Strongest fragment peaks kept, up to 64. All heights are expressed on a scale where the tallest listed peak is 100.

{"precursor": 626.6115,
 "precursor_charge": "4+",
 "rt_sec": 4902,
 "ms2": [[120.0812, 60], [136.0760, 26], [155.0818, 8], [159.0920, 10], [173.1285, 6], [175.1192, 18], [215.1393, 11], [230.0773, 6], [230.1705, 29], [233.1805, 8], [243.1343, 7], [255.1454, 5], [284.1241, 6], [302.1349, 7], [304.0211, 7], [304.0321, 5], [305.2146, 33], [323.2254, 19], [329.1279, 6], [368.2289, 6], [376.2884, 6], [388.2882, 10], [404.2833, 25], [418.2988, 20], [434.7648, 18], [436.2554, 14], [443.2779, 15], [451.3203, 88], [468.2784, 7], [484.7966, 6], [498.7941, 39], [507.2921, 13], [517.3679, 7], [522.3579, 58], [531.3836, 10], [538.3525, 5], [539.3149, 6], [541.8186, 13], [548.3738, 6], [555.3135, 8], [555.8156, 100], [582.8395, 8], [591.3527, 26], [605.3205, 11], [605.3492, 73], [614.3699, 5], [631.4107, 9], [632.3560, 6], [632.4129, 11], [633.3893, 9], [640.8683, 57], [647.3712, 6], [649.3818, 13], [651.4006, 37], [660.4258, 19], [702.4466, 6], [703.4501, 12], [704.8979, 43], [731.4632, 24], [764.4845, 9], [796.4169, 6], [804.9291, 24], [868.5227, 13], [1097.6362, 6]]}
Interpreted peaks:
451.3203	y1 +K[TMTpro]
522.3579	y2 +A
651.4006	y3 +E
764.4845	y4 +I
418.2988	b1 +[TMTpro]-I
531.3836	b2 +L
660.4258	b3 +E
731.4632	b4 +A
868.5227	b5 +H
434.7648	b5++
498.7941	b6++ +Q
555.8156	b7++ +N
605.3492	b8++ +V
640.8683	b9++ +A
704.8979	b10++ +Q
633.3893	y3-H2O
539.3149	y7-H2O++
632.3560	b9-NH3++
804.9291	b12-H2O++
215.1393	LE-CO internal
243.1343	LE internal
305.2146	cleaved tag
Possible identities:
1. [TMTpro]-ILEAHQNVAQMSLIEAK[TMTpro] (prob. 0.99)
PTMs: a TMTpro tag on the N-terminus and a TMTpro tag on K17
Backbone bonds with an ion: 14 of 16
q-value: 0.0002
Protein: FERM domain containing kindlin 2 (Fermt2, A0A8I6G699)
Taxon: Rattus norvegicus
Neutral mass: 2502.417 Da

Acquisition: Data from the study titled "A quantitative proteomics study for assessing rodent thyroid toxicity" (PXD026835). The sample under study is from Rattus norvegicus. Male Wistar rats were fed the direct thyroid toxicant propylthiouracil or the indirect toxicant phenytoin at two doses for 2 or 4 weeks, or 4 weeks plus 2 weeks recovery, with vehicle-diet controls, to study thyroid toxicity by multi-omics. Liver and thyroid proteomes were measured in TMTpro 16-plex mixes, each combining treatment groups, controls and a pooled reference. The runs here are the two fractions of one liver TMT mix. The sample: strain: Wistar (RjHan:WI), male; material: liver; fraction: 1. enzyme=trypsin. Note that the data were acquired on Q Exactive HF with HCD fragmentation.